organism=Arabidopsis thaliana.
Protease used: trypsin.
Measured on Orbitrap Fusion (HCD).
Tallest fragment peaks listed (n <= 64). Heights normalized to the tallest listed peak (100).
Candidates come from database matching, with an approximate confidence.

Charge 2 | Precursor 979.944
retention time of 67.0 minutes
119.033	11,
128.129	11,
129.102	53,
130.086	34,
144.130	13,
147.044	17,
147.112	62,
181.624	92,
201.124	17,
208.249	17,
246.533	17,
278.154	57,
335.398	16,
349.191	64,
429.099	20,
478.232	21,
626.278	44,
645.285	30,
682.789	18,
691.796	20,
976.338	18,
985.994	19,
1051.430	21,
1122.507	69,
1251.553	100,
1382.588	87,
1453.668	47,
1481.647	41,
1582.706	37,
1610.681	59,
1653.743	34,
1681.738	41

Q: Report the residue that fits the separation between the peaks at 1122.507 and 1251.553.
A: For a gap of 129.046, the match is glutamate (E), with residue mass 129.043.

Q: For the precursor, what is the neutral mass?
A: From (m/z − 1.00728) × 2 we get 1957.873 Da.

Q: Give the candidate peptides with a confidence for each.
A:
1. LSEQTERYDEMVEAMK, 99%

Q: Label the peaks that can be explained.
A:
147.112 y1 +K
278.154 y2 +M
349.191 y3 +A
478.232 y4 +E
201.124 b2 +LS
1122.507 b9
1251.553 b10 +E
626.278 b10^2
1382.588 b11 +M
691.796 b11^2
1481.647 b12 +V
1610.681 b13 +E
1681.738 b14 +A
129.102 y1-H2O
130.086 y1-NH3
682.789 b11-H2O^2
1453.668 a12
1582.706 a13
1653.743 a14

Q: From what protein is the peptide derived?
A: 14-3-3-like protein GF14 epsilon (GRF10, P48347), residues 14 to 29; number of other genes with the same peptide: 1.

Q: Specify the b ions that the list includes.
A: b2, b9, b10, b11, b12, b13 and b14.

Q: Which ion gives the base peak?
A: That peak, m/z 1251.553, is b10: the first 10 residues (LSEQTERYDE), charge 1+.